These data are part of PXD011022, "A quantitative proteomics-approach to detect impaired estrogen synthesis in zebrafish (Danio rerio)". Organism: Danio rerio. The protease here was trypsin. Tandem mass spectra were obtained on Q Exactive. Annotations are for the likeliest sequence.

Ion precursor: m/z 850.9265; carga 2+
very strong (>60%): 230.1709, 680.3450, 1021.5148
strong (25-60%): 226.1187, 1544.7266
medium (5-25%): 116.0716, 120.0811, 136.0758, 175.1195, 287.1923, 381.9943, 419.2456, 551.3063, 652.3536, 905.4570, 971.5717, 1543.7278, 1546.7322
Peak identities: imm(F) 120.0811, imm(Y) 136.0758, y(1) 175.1195, internal-PQ 226.1187, cleaved tag 230.1709, b(1) 287.1923, y(3) 419.2456, b(3) 551.3063, a(4) 652.3536, b(4) 680.3450, b(6) 905.4570, y(8) 1021.5148
Possible identities: {"(+229.16)-GYTEPQFTELMR": "firm, 99%"}
Mass error: -3.4 ppm; Bonds covered: 6 of 11; Protein: Citrate synthase, mitochondrial (cs, Q7ZVY5); Protein positions: 247-258; Stretches of unproven order: Y2-T3, P5-Q6, F7-E9, L10-M11